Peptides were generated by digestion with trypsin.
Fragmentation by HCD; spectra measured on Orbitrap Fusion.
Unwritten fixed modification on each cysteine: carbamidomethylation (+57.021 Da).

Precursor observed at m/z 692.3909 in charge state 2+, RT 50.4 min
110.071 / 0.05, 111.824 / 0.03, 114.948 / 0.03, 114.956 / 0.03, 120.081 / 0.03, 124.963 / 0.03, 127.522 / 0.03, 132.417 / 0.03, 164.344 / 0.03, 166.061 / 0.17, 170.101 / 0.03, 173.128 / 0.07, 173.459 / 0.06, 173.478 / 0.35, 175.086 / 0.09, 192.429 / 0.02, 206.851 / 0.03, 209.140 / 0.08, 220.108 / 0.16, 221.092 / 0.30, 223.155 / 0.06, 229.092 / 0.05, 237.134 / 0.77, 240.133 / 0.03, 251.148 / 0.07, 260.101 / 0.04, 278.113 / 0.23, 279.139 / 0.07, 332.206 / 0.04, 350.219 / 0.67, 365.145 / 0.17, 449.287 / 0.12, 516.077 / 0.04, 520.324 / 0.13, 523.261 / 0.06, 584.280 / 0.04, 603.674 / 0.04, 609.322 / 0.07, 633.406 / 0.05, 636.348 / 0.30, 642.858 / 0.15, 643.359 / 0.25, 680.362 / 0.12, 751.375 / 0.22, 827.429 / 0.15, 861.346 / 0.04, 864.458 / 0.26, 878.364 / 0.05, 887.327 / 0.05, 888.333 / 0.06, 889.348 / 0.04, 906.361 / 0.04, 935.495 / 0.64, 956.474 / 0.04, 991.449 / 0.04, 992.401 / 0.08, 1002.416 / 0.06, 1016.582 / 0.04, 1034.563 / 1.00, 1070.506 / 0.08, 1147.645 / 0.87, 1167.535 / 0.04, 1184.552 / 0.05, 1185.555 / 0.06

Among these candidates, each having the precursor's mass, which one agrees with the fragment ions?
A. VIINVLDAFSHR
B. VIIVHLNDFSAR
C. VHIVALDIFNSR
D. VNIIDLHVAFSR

C - VHIVALDIFNSR. Match counts for b and y ions: 1 for A, 1 for B, 13 for C and 1 for D.

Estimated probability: 99%
Explained peaks:
1034.563 → y9
1147.645 → y10
237.134 → b2
350.219 → b3
935.495 → y8
636.348 → y5
864.458 → y7
751.375 → y6
642.858 → y11++
520.324 → b5
449.287 → b4
209.140 → a2
251.148 → internal HI
223.155 → internal HI-CO
523.261 → y4
110.071 → imm(H)
633.406 → b6
332.206 → b3-H2O
120.081 → imm(F)